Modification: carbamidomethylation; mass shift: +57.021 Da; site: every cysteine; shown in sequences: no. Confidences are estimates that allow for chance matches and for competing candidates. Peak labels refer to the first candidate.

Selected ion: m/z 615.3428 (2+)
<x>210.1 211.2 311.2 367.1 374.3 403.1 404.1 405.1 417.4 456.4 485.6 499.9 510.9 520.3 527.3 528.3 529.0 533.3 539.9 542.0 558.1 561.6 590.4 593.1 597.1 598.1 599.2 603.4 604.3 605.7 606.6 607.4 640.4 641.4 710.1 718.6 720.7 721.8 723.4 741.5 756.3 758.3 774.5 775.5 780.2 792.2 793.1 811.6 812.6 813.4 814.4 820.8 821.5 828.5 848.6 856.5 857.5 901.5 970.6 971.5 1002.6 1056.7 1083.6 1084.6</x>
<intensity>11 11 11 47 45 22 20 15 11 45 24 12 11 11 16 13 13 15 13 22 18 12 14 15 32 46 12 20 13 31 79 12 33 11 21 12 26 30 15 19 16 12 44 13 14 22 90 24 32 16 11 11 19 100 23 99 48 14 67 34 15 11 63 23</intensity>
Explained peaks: 374.3 y3 | 590.4 y5 | 774.5 y7 | 1002.6 y9 | 456.4 b4 | 527.3 b5 | 640.4 b6 | 741.5 b7 | 856.5 b8 | 970.6 b9 | 1083.6 b10 | 210.1 b2-18 | 723.4 b7-18 | 606.6 prec-18^2 | 641.4 b6 M+1 | 775.5 y7 M+1 | 857.5 b8 M+1 | 971.5 b9 M+1 | 1084.6 b10 M+1
Match: ARLDALTDNIK, 0.99
Modifications: none
Formula: C52H92N16O18
Calculated mass: 1228.6776 Da
Precursor mass error: -5.3 ppm
Matched intensity: 41%
Backbone bonds with an ion: 8 of 10
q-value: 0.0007
Source protein: Hydroxyproline-rich cell wall protein (CHLRE_16g693601v5, A0A2K3CSD6)
Position in protein: 39-49
Order not shown by the fragments: A1-R2, L3-D4

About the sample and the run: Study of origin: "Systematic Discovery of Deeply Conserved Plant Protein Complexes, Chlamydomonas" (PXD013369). The material is from Chlamydomonas reinhardtii. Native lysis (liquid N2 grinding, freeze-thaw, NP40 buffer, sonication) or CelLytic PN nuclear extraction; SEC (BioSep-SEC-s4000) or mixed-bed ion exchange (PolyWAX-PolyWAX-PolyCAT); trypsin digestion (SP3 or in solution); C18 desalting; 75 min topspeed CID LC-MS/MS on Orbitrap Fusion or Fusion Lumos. The sample was digested using trypsin. Low-resolution MS/MS; allow 0.5 m/z on fragment masses.